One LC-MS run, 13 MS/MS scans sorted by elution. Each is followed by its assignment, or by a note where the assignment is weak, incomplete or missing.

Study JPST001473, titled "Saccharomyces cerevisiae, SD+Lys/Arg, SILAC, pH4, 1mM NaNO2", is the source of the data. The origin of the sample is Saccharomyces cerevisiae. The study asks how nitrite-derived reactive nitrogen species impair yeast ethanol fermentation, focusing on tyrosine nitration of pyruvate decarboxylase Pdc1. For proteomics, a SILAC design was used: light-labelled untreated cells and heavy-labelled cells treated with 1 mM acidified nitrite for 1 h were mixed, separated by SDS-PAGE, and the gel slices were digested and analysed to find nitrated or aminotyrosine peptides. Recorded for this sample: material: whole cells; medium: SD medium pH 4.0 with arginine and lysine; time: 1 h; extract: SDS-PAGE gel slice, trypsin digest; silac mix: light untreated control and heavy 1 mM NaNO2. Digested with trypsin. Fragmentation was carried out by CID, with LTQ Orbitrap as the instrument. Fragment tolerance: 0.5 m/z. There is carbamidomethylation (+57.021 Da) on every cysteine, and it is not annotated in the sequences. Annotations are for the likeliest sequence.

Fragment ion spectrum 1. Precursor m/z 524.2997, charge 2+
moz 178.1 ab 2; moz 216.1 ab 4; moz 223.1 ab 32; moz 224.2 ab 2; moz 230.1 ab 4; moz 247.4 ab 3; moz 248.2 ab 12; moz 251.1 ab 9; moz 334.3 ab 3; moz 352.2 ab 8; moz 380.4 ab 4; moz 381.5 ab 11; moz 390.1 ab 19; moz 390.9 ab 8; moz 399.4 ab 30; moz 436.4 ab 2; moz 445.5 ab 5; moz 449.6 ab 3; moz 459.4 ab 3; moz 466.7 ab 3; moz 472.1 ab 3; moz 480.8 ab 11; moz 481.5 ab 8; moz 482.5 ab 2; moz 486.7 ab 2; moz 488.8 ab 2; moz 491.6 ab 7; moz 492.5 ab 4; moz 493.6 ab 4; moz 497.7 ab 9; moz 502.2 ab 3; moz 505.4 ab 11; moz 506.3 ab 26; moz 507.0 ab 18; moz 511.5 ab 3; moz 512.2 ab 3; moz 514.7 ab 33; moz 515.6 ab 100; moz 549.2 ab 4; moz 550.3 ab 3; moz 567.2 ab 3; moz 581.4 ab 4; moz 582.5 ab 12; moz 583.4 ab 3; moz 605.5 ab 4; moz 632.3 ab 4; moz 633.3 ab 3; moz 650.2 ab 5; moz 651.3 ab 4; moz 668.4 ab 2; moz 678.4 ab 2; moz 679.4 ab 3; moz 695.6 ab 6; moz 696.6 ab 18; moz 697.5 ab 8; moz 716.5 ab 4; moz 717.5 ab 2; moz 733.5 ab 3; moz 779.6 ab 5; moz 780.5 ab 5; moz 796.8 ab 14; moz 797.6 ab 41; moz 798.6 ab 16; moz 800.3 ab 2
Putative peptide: unassigned

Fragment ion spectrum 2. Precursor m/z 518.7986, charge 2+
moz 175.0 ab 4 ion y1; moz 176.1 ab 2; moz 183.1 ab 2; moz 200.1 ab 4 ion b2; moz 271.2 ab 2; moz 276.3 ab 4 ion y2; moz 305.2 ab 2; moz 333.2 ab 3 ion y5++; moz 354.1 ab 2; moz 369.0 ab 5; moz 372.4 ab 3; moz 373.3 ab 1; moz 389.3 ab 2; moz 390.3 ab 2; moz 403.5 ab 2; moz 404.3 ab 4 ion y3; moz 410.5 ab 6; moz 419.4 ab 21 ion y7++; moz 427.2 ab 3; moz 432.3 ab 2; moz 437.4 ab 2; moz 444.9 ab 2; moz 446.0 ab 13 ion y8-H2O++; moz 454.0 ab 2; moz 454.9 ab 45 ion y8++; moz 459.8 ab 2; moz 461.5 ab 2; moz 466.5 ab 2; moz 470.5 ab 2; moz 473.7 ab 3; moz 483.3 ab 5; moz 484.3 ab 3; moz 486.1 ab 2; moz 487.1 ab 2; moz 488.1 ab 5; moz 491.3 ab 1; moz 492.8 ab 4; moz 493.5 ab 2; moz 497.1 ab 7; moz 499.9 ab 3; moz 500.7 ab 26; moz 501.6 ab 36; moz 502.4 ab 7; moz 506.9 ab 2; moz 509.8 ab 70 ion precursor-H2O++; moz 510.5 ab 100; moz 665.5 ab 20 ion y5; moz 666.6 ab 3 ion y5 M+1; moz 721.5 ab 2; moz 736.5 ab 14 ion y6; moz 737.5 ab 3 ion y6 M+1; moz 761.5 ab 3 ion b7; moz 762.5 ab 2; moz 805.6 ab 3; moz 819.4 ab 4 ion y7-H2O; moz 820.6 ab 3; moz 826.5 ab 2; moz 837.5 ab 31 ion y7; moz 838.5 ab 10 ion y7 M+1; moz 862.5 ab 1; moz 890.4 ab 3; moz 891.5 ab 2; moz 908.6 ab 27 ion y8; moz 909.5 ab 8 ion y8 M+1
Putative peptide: KATAFNKTR (confidence 90%)
Formula: C45H77N15O13 | Error: +0.1 ppm | Intensity explained: 52% | Cleavages seen: 7 of 8 | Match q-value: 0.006

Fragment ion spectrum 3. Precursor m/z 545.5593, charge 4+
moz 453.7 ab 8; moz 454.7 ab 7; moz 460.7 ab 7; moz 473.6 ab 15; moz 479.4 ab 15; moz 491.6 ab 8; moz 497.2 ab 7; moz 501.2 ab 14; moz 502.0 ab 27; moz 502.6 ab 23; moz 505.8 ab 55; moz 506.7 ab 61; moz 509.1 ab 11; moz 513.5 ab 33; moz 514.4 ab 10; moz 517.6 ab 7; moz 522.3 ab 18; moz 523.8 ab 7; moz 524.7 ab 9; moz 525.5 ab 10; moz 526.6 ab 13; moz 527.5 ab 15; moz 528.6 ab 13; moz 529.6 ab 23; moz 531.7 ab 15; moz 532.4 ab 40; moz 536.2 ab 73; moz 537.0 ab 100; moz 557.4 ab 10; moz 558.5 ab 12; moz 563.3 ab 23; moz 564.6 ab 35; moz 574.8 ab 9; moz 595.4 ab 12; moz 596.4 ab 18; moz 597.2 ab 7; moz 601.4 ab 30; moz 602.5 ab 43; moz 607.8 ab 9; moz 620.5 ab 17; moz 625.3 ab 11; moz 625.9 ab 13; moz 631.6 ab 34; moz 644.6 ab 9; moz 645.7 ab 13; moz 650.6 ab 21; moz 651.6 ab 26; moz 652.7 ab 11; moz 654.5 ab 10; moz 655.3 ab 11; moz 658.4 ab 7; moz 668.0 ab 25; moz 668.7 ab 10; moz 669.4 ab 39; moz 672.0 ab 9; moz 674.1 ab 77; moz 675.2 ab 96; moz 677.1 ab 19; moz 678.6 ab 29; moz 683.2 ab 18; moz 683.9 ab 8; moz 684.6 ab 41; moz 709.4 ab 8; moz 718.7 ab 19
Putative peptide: unassigned

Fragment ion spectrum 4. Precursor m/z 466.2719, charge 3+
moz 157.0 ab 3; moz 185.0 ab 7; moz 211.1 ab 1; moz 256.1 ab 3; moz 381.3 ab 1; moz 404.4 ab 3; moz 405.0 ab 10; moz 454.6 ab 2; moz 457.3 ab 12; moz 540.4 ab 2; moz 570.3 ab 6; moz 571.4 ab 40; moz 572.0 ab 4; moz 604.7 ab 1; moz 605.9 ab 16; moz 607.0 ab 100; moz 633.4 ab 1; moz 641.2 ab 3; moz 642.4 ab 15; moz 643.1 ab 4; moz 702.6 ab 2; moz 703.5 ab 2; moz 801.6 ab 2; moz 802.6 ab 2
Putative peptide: no reliable match

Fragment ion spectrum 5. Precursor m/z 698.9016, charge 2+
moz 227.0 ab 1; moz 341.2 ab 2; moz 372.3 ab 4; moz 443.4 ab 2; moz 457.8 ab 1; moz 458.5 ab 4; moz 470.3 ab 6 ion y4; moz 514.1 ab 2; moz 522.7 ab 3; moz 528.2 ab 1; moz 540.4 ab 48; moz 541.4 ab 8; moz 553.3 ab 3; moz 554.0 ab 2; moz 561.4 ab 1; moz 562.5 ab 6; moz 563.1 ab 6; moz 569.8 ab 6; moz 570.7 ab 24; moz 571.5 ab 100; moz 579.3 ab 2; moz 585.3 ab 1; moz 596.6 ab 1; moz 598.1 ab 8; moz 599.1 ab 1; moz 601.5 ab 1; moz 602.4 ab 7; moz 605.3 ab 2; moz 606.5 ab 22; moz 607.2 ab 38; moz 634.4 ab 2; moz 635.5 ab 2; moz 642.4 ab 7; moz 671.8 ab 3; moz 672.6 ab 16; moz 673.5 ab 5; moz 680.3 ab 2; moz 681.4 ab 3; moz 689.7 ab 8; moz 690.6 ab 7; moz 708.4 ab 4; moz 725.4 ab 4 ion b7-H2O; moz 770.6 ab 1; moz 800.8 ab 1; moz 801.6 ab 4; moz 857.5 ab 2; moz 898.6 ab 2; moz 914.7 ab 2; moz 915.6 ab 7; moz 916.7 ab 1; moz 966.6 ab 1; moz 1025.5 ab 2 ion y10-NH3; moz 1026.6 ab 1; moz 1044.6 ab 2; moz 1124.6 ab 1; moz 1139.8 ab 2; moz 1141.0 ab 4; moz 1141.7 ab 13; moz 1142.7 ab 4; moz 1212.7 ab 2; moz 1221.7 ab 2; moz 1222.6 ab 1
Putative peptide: TPRSATEIAVVPR (confidence 60%) or anything else (confidence 40%)

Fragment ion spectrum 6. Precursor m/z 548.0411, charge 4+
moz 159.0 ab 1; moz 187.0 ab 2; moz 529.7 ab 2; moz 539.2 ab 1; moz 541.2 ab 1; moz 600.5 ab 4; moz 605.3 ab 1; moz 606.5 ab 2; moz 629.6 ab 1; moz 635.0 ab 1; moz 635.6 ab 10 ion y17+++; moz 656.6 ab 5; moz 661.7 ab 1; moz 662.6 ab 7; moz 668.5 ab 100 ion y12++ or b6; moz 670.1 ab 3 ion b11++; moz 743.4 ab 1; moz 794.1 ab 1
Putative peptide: RKPAKSWFHSNGGYGEVLR (confidence 40%) or anything else (confidence 60%)

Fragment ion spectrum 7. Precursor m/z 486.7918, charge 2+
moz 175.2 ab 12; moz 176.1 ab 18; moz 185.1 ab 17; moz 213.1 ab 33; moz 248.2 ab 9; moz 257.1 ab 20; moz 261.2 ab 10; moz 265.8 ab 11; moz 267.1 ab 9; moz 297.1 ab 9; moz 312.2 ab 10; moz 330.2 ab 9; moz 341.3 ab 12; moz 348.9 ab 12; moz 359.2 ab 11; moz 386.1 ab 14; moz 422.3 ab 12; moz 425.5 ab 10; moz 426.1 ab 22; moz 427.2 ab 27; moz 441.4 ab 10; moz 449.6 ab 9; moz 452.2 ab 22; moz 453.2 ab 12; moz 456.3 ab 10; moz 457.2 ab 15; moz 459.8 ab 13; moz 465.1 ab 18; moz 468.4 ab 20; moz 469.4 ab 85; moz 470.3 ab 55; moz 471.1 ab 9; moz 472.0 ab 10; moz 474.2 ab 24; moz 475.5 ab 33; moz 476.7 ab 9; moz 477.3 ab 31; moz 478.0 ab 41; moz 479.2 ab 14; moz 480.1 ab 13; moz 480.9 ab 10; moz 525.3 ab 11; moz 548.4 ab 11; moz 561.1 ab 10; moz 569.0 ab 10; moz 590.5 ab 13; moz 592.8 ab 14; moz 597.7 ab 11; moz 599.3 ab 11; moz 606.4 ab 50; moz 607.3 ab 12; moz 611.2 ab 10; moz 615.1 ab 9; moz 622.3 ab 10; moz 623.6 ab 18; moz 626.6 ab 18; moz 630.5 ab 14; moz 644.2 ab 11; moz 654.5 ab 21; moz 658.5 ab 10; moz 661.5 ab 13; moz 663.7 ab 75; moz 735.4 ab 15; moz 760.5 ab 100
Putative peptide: none found

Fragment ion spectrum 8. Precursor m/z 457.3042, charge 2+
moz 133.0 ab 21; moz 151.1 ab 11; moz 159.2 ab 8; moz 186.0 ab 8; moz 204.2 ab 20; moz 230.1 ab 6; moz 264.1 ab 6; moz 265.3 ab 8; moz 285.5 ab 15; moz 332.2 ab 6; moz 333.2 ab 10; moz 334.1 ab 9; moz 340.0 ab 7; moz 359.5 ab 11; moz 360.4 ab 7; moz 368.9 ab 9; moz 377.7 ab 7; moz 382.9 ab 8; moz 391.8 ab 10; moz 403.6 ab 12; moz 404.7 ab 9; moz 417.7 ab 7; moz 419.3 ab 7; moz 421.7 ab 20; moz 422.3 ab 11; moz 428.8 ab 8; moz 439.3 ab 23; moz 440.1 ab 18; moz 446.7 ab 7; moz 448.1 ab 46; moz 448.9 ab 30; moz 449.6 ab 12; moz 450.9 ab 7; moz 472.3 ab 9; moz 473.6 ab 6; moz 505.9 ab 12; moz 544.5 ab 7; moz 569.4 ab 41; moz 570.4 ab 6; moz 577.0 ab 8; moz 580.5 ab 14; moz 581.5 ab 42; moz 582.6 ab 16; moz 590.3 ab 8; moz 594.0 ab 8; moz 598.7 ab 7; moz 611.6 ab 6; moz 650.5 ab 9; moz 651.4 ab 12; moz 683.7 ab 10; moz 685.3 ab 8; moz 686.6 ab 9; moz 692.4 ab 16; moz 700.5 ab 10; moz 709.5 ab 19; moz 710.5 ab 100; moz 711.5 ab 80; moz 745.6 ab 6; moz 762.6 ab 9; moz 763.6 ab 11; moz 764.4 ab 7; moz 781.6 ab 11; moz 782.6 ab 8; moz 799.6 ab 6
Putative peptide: no reliable match

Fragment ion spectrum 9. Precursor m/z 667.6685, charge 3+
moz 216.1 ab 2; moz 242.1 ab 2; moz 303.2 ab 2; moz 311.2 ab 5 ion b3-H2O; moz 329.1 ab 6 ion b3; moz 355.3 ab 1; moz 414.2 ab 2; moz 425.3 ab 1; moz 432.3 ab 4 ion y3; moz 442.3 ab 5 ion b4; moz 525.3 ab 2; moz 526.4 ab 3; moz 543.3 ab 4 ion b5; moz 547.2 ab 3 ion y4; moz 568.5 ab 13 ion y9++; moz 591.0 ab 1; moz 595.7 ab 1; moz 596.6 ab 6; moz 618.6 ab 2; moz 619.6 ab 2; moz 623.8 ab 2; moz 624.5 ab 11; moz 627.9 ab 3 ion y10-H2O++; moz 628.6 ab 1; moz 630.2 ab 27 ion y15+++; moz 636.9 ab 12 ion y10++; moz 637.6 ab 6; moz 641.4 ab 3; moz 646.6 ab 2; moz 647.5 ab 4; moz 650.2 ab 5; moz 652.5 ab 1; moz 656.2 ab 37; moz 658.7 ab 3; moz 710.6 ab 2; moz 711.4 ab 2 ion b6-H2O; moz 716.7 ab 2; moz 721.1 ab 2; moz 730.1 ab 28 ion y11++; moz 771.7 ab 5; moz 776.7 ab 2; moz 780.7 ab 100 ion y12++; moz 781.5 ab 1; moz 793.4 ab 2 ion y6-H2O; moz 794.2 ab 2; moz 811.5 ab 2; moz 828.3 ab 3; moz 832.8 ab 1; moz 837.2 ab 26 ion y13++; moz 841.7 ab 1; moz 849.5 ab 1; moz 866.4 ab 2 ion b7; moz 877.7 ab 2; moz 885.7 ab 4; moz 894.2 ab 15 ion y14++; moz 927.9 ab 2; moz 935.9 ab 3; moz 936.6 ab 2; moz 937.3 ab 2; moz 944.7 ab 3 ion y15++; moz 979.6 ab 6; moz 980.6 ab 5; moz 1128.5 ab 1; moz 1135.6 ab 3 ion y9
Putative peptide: [Acetyl]-ATNITWHPNLTYDERK (confidence 99%)
Formula: C89H133N25O28 | Error: +4.2 ppm | Intensity explained: 63% | Cleavages seen: 9 of 15 | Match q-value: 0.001 | From protein: Adenylyl-sulfate kinase (MET14, Q02196) | Location: 2-17 | Species: Saccharomyces cerevisiae

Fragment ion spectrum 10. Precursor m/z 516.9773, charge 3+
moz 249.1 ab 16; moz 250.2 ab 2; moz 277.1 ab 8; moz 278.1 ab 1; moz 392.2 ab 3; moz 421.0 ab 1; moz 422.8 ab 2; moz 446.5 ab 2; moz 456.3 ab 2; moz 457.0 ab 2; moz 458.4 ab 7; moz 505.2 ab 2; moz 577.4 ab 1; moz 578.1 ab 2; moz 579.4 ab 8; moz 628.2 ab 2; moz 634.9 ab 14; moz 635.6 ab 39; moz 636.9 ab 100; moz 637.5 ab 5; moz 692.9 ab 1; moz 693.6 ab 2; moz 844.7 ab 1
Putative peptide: unassigned

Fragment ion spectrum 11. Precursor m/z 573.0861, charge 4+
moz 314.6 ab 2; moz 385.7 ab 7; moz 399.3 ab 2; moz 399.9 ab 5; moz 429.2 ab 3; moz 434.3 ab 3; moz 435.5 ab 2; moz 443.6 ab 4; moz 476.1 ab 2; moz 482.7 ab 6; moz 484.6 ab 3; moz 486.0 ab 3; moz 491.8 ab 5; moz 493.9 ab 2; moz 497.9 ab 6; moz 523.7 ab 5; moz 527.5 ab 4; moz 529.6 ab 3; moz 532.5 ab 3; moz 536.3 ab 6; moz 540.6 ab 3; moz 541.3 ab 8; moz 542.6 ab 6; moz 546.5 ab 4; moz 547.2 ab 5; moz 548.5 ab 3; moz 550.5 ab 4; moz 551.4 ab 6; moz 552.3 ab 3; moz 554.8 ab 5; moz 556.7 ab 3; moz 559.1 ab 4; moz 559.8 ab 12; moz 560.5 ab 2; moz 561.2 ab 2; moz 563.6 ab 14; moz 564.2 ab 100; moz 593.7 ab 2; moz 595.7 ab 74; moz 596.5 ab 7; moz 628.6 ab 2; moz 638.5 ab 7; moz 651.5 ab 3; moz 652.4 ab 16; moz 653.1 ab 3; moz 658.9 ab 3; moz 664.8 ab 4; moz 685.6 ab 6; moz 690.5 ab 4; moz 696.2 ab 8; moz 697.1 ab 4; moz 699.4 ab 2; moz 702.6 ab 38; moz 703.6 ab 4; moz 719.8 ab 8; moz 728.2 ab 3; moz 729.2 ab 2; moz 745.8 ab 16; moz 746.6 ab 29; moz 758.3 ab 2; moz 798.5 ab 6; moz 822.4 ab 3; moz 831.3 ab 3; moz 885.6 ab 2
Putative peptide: unidentified

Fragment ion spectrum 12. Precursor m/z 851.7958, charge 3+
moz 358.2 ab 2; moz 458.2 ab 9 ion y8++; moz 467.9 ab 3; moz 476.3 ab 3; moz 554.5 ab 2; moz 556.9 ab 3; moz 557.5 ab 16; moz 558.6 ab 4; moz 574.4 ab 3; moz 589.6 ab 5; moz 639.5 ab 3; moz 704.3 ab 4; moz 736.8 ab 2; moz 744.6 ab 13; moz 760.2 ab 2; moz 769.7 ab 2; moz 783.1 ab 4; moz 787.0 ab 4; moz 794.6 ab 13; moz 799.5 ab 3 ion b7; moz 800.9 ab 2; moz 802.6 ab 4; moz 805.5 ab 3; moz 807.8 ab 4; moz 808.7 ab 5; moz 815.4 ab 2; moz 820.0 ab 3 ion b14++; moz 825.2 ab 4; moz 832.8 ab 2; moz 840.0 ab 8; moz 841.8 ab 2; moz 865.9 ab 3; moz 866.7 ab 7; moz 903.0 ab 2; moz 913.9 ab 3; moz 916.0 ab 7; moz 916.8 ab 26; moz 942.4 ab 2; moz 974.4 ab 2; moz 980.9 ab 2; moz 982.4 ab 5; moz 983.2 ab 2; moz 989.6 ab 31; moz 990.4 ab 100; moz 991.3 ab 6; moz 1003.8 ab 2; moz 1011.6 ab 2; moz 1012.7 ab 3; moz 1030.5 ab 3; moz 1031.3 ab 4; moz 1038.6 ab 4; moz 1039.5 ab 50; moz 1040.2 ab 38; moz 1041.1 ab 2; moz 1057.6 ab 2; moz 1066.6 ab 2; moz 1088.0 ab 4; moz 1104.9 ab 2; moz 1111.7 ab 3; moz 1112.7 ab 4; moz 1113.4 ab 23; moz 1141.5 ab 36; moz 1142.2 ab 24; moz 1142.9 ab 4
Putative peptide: GYIVRLPNSFQDTFTLELKPSK (confidence 25%) or anything else (confidence 75%)

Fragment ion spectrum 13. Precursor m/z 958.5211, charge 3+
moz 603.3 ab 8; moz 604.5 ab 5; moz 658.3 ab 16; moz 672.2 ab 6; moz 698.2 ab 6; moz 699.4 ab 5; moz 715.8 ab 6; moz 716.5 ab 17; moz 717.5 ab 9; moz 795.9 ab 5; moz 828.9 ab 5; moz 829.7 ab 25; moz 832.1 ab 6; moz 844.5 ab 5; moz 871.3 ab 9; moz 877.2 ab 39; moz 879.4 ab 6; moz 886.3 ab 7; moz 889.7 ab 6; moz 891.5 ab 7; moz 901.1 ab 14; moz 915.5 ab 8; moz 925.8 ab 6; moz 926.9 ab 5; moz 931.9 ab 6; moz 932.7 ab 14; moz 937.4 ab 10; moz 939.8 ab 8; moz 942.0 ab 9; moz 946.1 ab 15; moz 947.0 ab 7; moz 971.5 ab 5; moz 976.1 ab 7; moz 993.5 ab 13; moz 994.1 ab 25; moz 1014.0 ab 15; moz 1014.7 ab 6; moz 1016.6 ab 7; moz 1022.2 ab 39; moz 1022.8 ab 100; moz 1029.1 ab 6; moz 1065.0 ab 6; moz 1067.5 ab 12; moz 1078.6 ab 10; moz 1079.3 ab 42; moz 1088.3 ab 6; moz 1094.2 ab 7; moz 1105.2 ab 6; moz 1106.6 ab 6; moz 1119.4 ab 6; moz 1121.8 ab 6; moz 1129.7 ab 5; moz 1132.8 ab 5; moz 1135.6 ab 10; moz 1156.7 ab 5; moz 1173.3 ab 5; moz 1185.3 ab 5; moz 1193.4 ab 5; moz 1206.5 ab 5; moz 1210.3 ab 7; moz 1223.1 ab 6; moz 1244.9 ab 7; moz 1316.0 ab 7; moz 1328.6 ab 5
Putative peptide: no confident match